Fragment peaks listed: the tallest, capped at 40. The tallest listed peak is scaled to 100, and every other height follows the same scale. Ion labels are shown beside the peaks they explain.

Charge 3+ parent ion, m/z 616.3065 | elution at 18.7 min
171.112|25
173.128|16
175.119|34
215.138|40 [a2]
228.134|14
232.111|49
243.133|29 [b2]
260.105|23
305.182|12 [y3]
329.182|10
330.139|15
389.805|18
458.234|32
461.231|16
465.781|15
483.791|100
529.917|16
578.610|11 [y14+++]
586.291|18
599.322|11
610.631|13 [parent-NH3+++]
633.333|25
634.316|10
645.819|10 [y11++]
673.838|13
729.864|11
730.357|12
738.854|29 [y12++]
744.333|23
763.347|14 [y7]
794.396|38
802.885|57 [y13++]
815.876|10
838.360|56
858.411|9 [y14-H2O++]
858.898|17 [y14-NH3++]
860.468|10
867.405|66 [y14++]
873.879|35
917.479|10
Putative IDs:
  IEQWNREKEEAESAK | fairly confident
Mods: none; Calculated mass: 1845.8857 Da; Share of listed intensity explained: 32%; Bonds covered: 6 of 14; Observed mass: 1845.898 Da

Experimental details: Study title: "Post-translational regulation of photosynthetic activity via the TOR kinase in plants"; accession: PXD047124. The sample originates from Nicotiana benthamiana. Recorded for this sample: material: leaf; treatment: AZD-8055 (TOR inhibitor); dose: 10 µM. The sample was digested using trypsin. Peptides were fragmented with HCD and the spectra were recorded on Q Exactive.